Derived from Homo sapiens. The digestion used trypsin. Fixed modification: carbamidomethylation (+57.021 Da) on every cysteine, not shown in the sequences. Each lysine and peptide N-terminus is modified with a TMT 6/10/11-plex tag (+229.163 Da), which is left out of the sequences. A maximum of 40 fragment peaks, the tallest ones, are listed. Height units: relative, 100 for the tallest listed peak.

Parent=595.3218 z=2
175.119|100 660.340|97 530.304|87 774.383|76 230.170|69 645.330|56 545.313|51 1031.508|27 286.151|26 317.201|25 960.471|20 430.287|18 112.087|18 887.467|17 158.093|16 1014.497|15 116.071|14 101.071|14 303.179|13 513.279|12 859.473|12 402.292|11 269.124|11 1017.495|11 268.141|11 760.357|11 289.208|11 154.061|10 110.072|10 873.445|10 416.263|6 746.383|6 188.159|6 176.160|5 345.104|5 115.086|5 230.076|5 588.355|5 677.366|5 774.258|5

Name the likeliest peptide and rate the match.
SIDDNLQR
How sure: 99%

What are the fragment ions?
101.071: Imm-Q
112.087: Imm-R-NH3
158.093: y1-NH3
175.119: y1
230.076: internal DN
230.170: tag ion
286.151: y2-NH3
289.208: a1
303.179: y2
317.201: b1
345.104: internal DDN
402.292: a2
416.263: y3
430.287: b2
513.279: y4-NH3
530.304: y4
545.313: b3
645.330: y5
660.340: b4
746.383: a5
760.357: y6
774.383: b5
859.473: a6
873.445: y7
887.467: b6

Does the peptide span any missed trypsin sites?
Missed cleavages: none.

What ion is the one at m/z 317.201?
The identity of the m/z 317.201 peak is b1: the first residue (S), charge 1+.

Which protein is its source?
Desmoglein-1 (DSG1, Q02413), residues 466 to 473.